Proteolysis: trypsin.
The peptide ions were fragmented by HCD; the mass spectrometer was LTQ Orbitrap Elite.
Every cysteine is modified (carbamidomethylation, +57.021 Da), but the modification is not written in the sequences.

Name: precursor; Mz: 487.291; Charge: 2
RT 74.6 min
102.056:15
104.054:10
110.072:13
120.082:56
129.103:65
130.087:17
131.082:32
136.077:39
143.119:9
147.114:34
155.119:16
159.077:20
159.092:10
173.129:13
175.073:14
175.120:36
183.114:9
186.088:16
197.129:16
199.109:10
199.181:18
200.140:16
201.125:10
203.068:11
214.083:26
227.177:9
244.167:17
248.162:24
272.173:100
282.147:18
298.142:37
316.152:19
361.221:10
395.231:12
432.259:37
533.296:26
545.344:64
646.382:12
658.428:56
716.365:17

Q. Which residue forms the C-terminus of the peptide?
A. Arginine, symbol R.

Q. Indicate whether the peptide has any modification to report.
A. No.

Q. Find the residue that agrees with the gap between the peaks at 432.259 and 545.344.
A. Delta = 113.085; match: leucine or isoleucine (L/I) (residue mass 113.084).

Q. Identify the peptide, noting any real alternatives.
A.
- DSIILASVR (99%)

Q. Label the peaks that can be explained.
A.
* 545.34 = y5
* 658.43 = y6
* 432.26 = y4
* 298.14 = b3-H2O
* 175.12 = y1
* 316.15 = b3
* 175.07 = a2
* 203.07 = b2
* 361.22 = y3